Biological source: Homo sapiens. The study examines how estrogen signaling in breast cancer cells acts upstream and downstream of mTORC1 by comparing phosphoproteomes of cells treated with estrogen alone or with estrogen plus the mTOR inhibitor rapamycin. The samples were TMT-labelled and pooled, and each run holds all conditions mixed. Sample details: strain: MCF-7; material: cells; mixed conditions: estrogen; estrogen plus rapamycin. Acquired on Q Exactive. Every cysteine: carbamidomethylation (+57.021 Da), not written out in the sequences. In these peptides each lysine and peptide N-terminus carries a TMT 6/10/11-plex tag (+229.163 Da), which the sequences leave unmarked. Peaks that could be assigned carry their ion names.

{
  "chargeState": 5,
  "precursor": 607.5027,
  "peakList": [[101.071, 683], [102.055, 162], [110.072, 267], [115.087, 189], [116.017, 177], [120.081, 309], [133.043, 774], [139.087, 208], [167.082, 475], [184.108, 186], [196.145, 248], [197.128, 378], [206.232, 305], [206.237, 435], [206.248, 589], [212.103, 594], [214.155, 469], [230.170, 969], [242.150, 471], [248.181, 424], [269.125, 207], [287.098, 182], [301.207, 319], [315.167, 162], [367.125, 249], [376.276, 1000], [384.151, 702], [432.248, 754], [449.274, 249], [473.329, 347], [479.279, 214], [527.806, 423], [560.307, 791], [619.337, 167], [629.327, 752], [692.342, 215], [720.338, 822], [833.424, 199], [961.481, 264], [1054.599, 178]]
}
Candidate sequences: unassigned